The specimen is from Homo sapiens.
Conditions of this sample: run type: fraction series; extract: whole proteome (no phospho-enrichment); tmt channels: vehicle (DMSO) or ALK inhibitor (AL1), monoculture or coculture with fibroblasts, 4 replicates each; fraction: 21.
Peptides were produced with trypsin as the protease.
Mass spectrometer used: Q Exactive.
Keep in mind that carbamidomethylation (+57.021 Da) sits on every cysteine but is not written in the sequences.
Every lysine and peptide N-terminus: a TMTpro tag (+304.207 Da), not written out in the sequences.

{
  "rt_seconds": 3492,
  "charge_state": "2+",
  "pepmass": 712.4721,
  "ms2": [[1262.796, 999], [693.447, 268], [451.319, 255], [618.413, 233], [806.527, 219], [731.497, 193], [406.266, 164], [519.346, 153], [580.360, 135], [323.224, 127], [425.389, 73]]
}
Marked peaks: 451.32 [y1 +K], 580.36 [y2 +E], 693.45 [y3 +I], 806.53 [y4 +I], 406.27 [b1 +T], 519.35 [b2 +L], 618.41 [b3 +V], 731.50 [b4 +I]
Peptide candidates:
1. TLVIIEK [firm]
Modifications: only the fixed ones
Molecular formula: C54[13C]14H120N10[15N]4O17
Theoretical neutral mass: 1422.9307 Da
Error: -0.7 ppm
Explained intensity: 57%
Source protein: Protein PAT1 homolog 1 (PATL1, Q86TB9)
Location: 522-528
Precursor neutral mass: 1422.930 Da
Order not fixed by the main ion series: none